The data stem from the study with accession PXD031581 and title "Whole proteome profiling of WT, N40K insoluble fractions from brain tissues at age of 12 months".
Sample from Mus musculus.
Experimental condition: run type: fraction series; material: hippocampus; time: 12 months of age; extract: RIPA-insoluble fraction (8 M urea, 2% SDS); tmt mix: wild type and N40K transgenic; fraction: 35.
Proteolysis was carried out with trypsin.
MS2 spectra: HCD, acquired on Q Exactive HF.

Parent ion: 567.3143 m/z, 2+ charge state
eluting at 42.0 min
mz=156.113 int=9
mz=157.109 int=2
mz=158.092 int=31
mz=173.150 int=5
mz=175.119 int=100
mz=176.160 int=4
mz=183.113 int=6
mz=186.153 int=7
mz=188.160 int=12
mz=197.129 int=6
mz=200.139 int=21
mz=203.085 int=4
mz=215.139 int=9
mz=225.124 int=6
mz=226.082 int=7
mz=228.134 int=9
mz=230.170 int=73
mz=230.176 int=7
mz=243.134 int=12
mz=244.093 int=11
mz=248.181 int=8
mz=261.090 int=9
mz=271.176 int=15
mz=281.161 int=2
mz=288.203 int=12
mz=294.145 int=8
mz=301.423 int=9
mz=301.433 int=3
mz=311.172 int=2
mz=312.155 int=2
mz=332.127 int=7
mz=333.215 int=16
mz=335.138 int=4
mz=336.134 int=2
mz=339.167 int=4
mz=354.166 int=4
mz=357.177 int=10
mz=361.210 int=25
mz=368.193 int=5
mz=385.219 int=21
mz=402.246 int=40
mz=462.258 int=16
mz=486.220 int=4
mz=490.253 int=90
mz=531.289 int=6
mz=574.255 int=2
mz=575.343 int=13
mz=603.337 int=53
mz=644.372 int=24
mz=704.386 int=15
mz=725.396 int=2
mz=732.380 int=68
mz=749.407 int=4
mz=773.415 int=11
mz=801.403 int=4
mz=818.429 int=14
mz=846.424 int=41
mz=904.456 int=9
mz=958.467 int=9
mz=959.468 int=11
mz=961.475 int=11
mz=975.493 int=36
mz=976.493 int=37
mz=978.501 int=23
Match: [TMT6plex]-MELENIR
How sure: 0.99
PTMs: a TMT 6/10/11-plex tag on the N-terminus
Molecular formula: C45[13C]4H85N12[15N]O15S
Error: +2.4 ppm
Share of listed intensity explained: 74%
Bond coverage: 6 of 6
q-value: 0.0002
Protein match: Cytohesin-2 (Cyth2, P63034)
Protein positions: 17-23
Taxon: Mus musculus
Neutral mass: 1132.614 Da
Fragment assignments: 157.109 (y1-H2O); 158.092 (y1-NH3); 175.119 (y1); 200.139 (int(NI-CO)); 215.139 (int(EL-CO)); 225.124 (int(EL-H2O)); 226.082 (int(EN-H2O)); 228.134 (int(NI)); 230.170 (cleaved tag); 243.134 (int(EL)); 244.093 (int(EN)); 271.176 (y2-NH3); 288.203 (y2); 333.215 (a1); 339.167 (int(LEN-H2O)); 357.177 (int(LEN)); 361.210 (b1); 385.219 (y3-NH3); 402.246 (y3); 462.258 (a2); 486.220 (int(ELEN)); 490.253 (b2); 531.289 (y4); 575.343 (a3); 603.337 (b3); 644.372 (y5); 704.386 (a4); 732.380 (b4); 773.415 (y6); 818.429 (a5); 846.424 (b5)